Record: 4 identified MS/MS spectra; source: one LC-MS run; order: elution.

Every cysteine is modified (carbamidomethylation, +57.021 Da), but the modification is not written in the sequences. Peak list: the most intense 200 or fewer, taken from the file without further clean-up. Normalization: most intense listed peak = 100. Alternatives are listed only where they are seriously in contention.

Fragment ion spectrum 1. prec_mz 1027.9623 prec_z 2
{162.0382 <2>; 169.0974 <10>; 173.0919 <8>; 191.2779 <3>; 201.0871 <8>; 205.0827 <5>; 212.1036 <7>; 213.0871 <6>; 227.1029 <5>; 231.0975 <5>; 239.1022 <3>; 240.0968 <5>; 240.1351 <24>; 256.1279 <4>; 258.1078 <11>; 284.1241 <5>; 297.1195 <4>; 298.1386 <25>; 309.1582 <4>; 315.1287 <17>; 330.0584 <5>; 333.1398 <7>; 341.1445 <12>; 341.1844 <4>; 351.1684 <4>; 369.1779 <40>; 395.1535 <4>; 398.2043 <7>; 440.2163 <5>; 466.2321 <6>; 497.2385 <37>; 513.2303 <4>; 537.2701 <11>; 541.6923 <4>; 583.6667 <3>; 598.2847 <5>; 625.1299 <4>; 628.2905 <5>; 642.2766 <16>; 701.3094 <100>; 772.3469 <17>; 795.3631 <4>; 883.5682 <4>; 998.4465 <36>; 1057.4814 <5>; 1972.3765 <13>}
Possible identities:
1) EATEQTPSAAAPEAPAAEQGE (confidence 0.90)
Calculated mass: 2053.9076 Da; Cleavages seen: 6 of 20; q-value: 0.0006; Precursor neutral mass: 2053.910 Da
Interpreted peaks:
205.0827	y2
333.1398	y3
701.3094	y7
772.3469	y8
998.4465	y10
201.0871	b2
1057.4814	b11
315.1287	y3-H2O
284.1241	b3-H2O
642.2766	b6-H2O
173.0919	a2
169.0974	int AP
213.0871	int TE-H2O
227.1029	int PE
231.0975	int TE
240.0968	int EQ-H2O
240.1351	int AAP
256.1279	int PSA
258.1078	int EQ
298.1386	int APE
369.1779	int AAPE
398.2043	int PSAAA
466.2321	int PEAPA
497.2385	int PAAEQ
537.2701	int PEAPAA

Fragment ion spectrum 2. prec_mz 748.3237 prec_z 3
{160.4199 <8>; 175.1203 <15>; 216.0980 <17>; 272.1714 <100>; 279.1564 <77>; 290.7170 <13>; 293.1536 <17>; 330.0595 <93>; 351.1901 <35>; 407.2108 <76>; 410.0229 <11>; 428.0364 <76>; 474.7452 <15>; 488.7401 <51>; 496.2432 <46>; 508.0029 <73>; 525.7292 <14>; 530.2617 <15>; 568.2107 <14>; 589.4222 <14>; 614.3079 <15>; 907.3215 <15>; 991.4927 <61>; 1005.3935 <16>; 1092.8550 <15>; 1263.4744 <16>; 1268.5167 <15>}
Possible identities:
1) GRHPHLDYFDAECDEEPR (confidence 0.90)
Calculated mass: 2241.9498 Da; Cleavages seen: 8 of 17; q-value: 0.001; Precursor neutral mass: 2241.949 Da
Interpreted peaks:
175.1203	y1
272.1714	y2
530.2617	y4
1005.3935	y8
351.1901	b3
293.1536	b5(2+)
407.2108	b7(2+)
488.7401	b8(2+)

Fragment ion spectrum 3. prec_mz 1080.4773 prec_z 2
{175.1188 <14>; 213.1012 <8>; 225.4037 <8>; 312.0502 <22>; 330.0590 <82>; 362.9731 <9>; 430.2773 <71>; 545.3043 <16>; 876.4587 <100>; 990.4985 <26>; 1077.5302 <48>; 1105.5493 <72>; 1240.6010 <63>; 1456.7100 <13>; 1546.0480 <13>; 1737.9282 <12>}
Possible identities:
1) TGDSENTSQYSNPAYDAALR (confidence 0.90)
Calculated mass: 2158.9403 Da; Cleavages seen: 7 of 19; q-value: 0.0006; Precursor neutral mass: 2158.940 Da
Interpreted peaks:
175.1188	y1
430.2773	y4
545.3043	y5
876.4587	y8
990.4985	y9
1077.5302	y10
1240.6010	y11

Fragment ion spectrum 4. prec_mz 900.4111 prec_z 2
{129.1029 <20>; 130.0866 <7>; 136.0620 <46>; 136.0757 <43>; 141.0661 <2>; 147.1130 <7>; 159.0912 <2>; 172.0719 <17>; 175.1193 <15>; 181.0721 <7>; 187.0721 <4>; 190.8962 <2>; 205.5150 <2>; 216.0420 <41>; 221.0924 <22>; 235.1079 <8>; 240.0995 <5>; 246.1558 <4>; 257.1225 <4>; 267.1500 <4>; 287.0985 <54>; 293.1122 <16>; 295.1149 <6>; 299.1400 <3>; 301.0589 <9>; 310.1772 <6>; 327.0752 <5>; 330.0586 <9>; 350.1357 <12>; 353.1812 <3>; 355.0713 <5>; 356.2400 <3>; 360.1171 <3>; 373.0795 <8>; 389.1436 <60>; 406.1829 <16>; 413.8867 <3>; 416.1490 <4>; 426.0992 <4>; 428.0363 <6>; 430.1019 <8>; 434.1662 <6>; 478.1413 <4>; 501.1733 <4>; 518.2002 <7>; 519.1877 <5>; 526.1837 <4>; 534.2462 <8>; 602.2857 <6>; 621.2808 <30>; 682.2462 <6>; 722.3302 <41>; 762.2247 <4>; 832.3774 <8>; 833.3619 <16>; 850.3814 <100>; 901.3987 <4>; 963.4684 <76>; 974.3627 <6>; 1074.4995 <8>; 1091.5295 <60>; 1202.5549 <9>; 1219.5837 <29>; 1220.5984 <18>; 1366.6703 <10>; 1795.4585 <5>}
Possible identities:
1) GNDFFQQIQTSQCAR (confidence 0.99)
Calculated mass: 1798.8057 Da; Cleavages seen: 13 of 14; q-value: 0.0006; Precursor neutral mass: 1798.808 Da
Interpreted peaks:
175.1193	y1
246.1558	y2
406.1829	y3
534.2462	y4
621.2808	y5
722.3302	y6
850.3814	y7
963.4684	y8
1091.5295	y9
1219.5837	y10
1366.6703	y11
172.0719	b2
287.0985	b3
434.1662	b4
832.3774	y7-H2O
833.3619	y7-NH3
1074.4995	y9-NH3
1202.5549	y10-NH3
257.1225	int QQ

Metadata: Enzymatic digestion was performed using trypsin.